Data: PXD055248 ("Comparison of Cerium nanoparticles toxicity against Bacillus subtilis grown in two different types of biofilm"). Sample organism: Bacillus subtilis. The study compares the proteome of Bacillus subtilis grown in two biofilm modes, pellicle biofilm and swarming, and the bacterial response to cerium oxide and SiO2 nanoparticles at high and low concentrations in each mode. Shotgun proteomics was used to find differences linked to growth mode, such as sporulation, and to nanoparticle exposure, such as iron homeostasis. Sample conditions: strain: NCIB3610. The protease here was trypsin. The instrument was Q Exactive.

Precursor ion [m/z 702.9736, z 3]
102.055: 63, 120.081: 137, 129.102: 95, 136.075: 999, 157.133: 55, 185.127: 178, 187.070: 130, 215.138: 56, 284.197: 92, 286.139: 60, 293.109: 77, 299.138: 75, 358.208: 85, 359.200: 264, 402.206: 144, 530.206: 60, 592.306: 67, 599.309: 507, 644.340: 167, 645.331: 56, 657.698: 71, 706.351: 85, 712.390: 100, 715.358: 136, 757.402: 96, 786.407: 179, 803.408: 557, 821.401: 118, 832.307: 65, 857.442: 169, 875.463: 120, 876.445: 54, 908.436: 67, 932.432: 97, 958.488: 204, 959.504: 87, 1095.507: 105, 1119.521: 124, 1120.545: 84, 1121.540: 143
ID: FDDNGGGSVYYEPNSFGGPK
How sure: 90%
Mods: none; Elemental formula: C94H127N23O33; Monoisotopic mass: 2105.8967 Da; Mass error: +1.1 ppm; Intensity explained: 41%; Backbone bonds with an ion: 6 of 19; Species: Bacillus subtilis; Neutral mass: 2105.899 Da; Order not shown by the fragments: F1-Y10, S15-F16, G17-K20
Annotated peaks:
136.08	Imm-Y
803.41	y8
402.21	y8^2
120.08	Imm-F
1095.51	y10
932.43	y9
129.10	y1-H2O
706.35	y7
358.21	y4
592.31	y6
832.31	b9-NH3
102.06	Imm-E